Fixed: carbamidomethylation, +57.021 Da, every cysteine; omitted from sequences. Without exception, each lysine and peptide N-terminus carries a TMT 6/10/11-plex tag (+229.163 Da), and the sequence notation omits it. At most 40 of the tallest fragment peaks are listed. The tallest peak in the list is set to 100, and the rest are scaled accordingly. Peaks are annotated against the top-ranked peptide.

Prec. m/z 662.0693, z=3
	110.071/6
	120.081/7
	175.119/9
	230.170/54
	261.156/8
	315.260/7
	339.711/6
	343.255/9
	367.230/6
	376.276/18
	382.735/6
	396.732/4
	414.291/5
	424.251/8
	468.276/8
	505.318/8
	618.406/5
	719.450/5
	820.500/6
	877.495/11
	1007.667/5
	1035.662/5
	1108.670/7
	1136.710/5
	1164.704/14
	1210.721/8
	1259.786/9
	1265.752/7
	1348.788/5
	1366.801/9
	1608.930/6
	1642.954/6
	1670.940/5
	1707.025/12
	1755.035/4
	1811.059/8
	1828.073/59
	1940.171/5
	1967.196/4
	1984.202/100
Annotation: y1 = 376.276 | y2 = 505.318 | y3 = 618.406 | y4 = 719.450 | y5 = 820.500 | b1 = 343.255 | b2 = 414.291 | b5 = 1035.662 | b6 = 1164.704 | b7 = 1265.752 | b8 = 1366.801 | b10 = 1608.930 | b8-H2O = 1348.788 | a1 = 315.260 | a5 = 1007.667 | a6 = 1136.710 | precursor = 1984.202 | cleaved tag = 230.170
Possible identities:
* LAKTYETTLEK, probability 99%
Chemical formula: C82[13C]12H157N16[15N]3O26
Error: -0.0 ppm
Matched intensity: 57%
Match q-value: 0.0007
Protein match: Albumin (ALB, P02768)
Residues: 373-383

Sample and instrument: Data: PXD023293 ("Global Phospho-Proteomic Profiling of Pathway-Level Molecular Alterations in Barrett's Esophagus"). Sampled organism(s): Homo sapiens. Digest: trypsin. Instrument of acquisition: Q Exactive HF-X. Processing: isotope clusters collapsed and converted to charge 1; other peaks left as measured.